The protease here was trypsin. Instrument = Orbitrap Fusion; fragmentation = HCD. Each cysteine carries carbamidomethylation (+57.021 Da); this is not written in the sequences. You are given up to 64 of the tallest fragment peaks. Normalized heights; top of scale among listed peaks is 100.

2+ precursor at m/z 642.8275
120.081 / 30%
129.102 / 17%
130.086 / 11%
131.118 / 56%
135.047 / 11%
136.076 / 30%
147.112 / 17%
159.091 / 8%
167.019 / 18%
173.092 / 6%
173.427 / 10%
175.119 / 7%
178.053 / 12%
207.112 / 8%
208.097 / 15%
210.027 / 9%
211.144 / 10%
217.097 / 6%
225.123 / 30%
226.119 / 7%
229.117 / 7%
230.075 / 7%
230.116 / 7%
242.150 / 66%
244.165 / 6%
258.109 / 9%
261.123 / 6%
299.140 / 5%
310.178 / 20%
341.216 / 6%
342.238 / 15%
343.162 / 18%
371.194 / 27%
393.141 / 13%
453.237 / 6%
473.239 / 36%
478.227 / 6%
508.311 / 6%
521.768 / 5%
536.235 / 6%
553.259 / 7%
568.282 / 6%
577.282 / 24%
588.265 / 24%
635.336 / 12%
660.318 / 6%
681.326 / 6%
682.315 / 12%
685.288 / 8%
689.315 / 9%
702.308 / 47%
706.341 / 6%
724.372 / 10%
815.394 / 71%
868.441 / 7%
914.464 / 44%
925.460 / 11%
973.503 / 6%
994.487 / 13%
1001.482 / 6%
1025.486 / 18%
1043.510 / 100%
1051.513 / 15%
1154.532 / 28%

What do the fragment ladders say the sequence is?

The precursor m/z of 642.8275 at charge 2+ translates to a neutral mass of 1283.640 Da.

The y series goes from the C-terminus, and its starting value is water plus a proton (19.018):
y1 147.112: +128.094 = K
y2 310.178: +163.066 = Y
y3 473.239: +163.061 = Y
y4 588.265: +115.026 = D
y5 702.308: +114.043 = N
y6 815.394: +113.086 = L/I
y7 914.464: +99.070 = V
y8 1043.510: +129.046 = E
Last y -> MH+ (whole peptide): 241.14 = a mass that would fit L/I + Q

In the b series, reading runs from the N-terminus and begins at a proton (1.007):
b2 242.150: +241.143 = a mass that would fit L/I + Q
b3 371.194: +129.044 = E

Putting the steps together: [241.143]EVLNDYYK. This is not a full sequence. I and L are not distinguished.

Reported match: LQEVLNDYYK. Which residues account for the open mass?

241.143 = LQ (calculated 241.143)
The whole peptide comes to 1283.640 Da, against 1283.640 measured.

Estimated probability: 99%
Fragment matches: y8 = 1043.510, y6 = 815.394, b2 = 242.150, y5 = 702.308, y7 = 914.464, y3 = 473.239, b2-NH3 = 225.123, imm(Y) = 136.076, y9-NH3 = 1154.532, b3 = 371.194, y9-H2O 2+ = 577.282, y4 = 588.265, y2 = 310.178, int. LND = 343.162, y8-H2O = 1025.486, y1 = 147.112, y1-H2O = 129.102, int. NDY = 393.141, y1-NH3 = 130.086, int. QE = 258.109, y5-NH3 = 685.288, int. EV = 229.117, int. QE-CO = 230.116, int. ND = 230.075, b4-NH3 = 453.237